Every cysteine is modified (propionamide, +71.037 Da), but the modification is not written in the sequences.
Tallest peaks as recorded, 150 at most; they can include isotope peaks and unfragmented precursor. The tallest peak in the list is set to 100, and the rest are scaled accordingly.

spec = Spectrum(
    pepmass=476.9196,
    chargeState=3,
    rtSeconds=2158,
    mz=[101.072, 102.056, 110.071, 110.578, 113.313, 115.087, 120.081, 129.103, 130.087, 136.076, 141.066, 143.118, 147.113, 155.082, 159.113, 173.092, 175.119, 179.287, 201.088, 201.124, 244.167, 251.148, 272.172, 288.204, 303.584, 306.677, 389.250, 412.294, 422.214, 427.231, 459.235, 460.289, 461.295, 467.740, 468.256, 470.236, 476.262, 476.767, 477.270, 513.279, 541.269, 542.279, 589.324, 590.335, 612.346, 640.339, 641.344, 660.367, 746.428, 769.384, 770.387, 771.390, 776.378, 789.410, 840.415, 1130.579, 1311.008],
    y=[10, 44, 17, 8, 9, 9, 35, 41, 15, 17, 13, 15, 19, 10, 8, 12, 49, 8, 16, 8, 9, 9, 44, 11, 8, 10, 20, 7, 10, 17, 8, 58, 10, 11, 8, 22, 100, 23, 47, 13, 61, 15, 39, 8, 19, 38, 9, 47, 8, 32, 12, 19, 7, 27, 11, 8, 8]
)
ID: SRPEAVEAEATLR - firm
Formula: C59H101N19O22 | Calculated mass: 1427.7369 Da | Bonds covered: 9 of 12 | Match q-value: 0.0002 | Measured neutral mass: 1427.737 Da
Peak identities:
ion	m/z
imm(E)	102.056
int(AT-18)	155.082
int(AT)	173.092
y1	175.119
int(EA)	201.088
y2	288.204
y3	389.250
y4	460.289
y4 isotope	461.295
b4	470.236
a5	513.279
b5	541.269
y5	589.324
a6	612.346
b6	640.339
b6 isotope	641.344
y6	660.367
b7	769.384
b7 isotope	770.387
y7-18	771.390
y7	789.410
b8	840.415

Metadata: The sample is from Bos taurus. Sample conditions: strain: German Holstein; material: kidney cortex and medulla; medium: total mixed ration, 15% crude protein. Enzymatic digestion was performed using trypsin. Mass spectrometer used: Q Exactive HF.